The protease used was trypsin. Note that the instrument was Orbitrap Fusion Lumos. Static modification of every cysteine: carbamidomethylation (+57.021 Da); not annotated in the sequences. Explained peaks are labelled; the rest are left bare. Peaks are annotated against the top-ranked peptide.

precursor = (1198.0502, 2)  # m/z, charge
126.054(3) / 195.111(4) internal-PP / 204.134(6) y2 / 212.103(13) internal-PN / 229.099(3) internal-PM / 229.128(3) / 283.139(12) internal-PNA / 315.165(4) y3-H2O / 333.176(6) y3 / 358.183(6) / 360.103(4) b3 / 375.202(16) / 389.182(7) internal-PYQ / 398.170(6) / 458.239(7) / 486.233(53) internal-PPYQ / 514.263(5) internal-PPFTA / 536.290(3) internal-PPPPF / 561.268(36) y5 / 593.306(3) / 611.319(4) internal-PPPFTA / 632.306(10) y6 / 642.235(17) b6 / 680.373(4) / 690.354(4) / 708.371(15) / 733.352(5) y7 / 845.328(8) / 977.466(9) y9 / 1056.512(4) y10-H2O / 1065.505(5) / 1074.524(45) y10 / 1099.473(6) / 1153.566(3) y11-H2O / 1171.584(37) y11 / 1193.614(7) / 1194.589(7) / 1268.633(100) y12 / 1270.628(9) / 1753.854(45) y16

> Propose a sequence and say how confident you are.
  DEDPNAPPYQPPPPFTAPMEGK, 99%